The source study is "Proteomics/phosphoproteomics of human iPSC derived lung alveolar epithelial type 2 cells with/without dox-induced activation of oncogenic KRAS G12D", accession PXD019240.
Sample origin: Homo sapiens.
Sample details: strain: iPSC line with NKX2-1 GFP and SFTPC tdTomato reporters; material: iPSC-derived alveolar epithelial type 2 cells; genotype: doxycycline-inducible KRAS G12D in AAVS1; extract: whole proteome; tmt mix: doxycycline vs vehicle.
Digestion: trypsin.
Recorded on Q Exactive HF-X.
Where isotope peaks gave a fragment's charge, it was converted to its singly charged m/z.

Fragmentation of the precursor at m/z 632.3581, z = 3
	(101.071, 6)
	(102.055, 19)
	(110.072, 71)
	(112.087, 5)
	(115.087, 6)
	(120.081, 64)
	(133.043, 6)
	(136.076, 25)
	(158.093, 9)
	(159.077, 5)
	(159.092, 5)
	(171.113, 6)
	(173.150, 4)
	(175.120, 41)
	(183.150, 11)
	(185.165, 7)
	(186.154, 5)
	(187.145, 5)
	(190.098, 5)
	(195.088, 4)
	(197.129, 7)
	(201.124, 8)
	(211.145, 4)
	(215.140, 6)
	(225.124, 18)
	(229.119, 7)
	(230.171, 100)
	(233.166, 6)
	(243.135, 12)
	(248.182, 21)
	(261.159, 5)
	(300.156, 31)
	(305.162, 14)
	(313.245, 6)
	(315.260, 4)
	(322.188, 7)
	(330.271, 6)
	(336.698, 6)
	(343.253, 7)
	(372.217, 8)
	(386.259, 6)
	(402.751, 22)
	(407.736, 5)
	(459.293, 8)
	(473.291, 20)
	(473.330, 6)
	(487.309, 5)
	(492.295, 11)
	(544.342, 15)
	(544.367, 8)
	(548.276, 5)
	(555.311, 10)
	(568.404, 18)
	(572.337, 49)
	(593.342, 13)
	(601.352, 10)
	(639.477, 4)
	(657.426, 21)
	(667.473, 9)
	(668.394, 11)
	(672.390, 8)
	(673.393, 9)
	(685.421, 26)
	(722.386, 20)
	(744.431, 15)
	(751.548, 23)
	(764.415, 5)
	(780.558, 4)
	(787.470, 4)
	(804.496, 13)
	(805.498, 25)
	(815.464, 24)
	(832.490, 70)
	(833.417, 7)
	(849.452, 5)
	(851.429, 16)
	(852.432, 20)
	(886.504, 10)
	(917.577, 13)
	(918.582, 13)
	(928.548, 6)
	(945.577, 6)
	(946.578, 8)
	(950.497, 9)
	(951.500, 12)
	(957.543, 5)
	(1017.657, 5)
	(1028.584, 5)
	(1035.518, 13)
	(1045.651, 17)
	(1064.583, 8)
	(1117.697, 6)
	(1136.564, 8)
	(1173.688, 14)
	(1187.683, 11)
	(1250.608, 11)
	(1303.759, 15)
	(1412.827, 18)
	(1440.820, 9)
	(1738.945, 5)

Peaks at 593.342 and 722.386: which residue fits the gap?
The separation is 129.044, consistent with glutamate (E) at residue mass 129.043.

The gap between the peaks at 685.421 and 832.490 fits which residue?
A gap of 147.069 fits phenylalanine (F), residue mass 147.068.

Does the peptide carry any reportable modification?
Yes, as follows: a TMT 6/10/11-plex tag on the N-terminus.

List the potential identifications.
(tmt)-RGELFLVEETGLFR
Match confidence: confident, 99%
Other possibilities: none

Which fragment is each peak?
immonium E at 102.06 | immonium R-NH3 at 112.09 | immonium F at 120.08 | y1-NH3 at 158.09 | y1 at 175.12 | tag ion at 230.17 | internal GEL at 300.16 | y2-NH3 at 305.16 | y2 at 322.19 | b6++ at 473.29 | y4 at 492.30 | a3 at 544.34 | b3-NH3 at 555.31 | b3 at 572.34 | y5 at 593.34 | a4 at 657.43 | b4-NH3 at 668.39 | b4 at 685.42 | y6 at 722.39 | a5 at 804.50 | b5-NH3 at 815.46 | b5 at 832.49 | y7-H2O at 833.42 | y7 at 851.43 | a6 at 917.58 | a6 iso1 at 918.58 | b6-NH3 at 928.55 | b6 at 945.58 | y8 at 950.50 | b8 at 1173.69